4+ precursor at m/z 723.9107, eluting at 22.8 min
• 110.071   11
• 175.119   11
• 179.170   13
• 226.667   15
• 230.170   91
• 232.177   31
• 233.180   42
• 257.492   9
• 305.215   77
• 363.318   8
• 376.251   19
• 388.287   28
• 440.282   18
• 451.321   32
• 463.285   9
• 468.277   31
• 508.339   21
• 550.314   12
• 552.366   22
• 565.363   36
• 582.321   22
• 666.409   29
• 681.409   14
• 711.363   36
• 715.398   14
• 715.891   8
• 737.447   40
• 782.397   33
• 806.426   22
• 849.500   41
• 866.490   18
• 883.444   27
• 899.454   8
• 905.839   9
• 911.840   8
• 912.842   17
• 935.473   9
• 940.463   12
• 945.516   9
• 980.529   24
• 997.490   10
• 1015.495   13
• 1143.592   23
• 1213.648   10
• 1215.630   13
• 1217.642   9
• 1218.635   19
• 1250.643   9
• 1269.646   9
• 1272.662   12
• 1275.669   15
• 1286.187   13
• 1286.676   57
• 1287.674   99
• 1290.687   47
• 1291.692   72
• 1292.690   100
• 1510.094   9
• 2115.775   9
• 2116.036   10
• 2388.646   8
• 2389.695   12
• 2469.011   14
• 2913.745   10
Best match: [TMTpro]-ASSQQEK[TMTpro]EDK[TMTpro]PAETK[TMTpro] - fairly high, 90%
Mods: a TMTpro tag on the N-terminus, a TMTpro tag on K7, a TMTpro tag on K10 and a TMTpro tag on K15 | Chemical formula: C100[13C]28H214N24[15N]8O41 | Share of listed intensity explained: 17% | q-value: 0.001 | Observed mass: 2891.614 Da | Residues the ladder does not order: K7-K10, P11-A12
Peak assignments:
whole tag	305.22
y5	849.50
y1	451.32
y2	552.37
b5	806.43
b1	376.25
y3	681.41
b3	550.31
b6	935.47
b2	463.29

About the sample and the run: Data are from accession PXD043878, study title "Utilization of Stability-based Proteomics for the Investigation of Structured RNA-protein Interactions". The sample material stems from Homo sapiens. Recorded for this sample: strain: LNCaP; material: nuclear lysate. Digestion of the proteins employed trypsin. The instrument was Orbitrap Exploris 480, and the fragmentation method was HCD.